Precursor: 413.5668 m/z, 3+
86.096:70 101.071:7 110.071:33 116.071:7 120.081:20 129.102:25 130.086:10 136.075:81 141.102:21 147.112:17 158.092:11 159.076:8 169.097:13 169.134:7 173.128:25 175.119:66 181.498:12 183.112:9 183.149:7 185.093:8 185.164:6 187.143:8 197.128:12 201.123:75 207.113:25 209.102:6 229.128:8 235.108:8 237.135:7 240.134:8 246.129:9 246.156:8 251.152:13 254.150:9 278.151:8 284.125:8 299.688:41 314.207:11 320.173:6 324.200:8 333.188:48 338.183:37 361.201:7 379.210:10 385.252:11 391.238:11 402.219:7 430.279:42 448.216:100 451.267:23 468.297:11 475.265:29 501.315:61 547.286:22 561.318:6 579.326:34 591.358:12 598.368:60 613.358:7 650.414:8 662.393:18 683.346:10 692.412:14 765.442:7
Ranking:
- TVHLQLVDSAR (confidence 0.99)
PTMs: none | Molecular formula: C53H91N17O17 | Calculated mass: 1237.6779 Da | Precursor mass error: +0.6 ppm | Bonds covered: 9 of 10 | Source protein: Poly(A) RNA polymerase mitochondrial-like central palm domain-containing protein (TGME49_279320, S8F220) | Location: 1998-2008 | Order not fixed by the main ion series: T1-V2
Peak annotations: 86.096: immonium L/I, 101.071: immonium Q, 110.071: immonium H, 158.092: y1-NH3, 159.076: internal SA, 173.128: a2, 175.119: y1, 183.112: b2-H2O, 201.123: b2, 229.128: y2-NH3, 237.135: internal VH, 246.156: y2, 251.152: internal HL, 320.173: b3-H2O, 333.188: y3, 338.183: b3, 379.210: internal HLQ, 448.216: y4, 451.267: b4, 547.286: y5, 561.318: b5-H2O, 579.326: b5, 692.412: b6

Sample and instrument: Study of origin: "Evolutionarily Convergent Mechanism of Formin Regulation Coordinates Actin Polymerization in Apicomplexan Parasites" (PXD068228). The material is from Toxoplasma gondii ME49. Conditions of this sample: strain: ME49; extract: in-gel tryptic digest. Proteolytic enzyme: trypsin. The experiment used Orbitrap Eclipse as its mass spectrometer.